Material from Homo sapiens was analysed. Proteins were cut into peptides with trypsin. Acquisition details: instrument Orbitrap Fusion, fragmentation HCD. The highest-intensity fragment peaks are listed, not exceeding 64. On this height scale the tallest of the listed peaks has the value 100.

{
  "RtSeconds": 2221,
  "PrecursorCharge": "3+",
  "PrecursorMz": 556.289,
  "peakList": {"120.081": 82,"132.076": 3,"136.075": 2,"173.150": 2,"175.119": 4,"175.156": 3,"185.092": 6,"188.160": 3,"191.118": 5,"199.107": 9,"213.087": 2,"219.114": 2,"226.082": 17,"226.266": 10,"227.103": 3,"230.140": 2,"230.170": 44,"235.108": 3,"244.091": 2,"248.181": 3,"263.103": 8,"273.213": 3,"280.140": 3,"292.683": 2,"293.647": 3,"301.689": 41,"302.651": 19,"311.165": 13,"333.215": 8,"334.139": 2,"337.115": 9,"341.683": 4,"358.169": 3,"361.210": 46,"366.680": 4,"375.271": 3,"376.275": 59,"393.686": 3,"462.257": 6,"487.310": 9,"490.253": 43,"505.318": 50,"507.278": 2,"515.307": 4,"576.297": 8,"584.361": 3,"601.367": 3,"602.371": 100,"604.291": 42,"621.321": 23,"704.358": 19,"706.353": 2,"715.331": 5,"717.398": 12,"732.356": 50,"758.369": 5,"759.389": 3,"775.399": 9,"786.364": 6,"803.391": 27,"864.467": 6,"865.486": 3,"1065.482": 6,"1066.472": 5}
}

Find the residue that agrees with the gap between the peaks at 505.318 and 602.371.
The match is proline (P): gap 97.053, residue mass 97.053.

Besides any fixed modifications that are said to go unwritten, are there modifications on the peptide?
Yes, the peptide carries a TMT 6/10/11-plex tag on the N-terminus and a TMT 6/10/11-plex tag on K10.

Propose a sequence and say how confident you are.
(+229.16)-MENQAFDPEK(+229.16)
Confidence in the match: near certain

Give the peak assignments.
120.081 [imm. F]; 185.092 [int. DP-CO]; 191.118 [int. AF-CO]; 199.107 [int. PE-CO]; 213.087 [int. DP]; 219.114 [int. AF]; 226.082 [int. EN-H2O]; 227.103 [int. PE]; 230.170 [tag ion]; 235.108 [int. FD-CO]; 244.091 [int. EN]; 263.103 [int. FD]; 292.683 [y3-H2O++]; 301.689 [y3++]; 333.215 [a1]; 334.139 [int. AFD]; 361.210 [b1]; 376.275 [y1]; 462.257 [a2]; 487.310 [y2-H2O]; 490.253 [b2]; 505.318 [y2]; 576.297 [a3]; 584.361 [y3-H2O]; 602.371 [y3]; 604.291 [b3]; 704.358 [a4]; 715.331 [b4-NH3]; 717.398 [y4]; 732.356 [b4]; 775.399 [a5]; 786.364 [b5-NH3]; 803.391 [b5]; 864.467 [y5]; 1065.482 [b7]

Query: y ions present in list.
y1, y2, y3, y4 and y5.

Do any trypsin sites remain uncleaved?
Zero.

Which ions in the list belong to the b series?
b1, b2, b3, b4, b5 and b7.

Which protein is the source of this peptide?
Translocating chain-associated membrane protein 2 (TRAM2, Q15035), residues 274 to 283.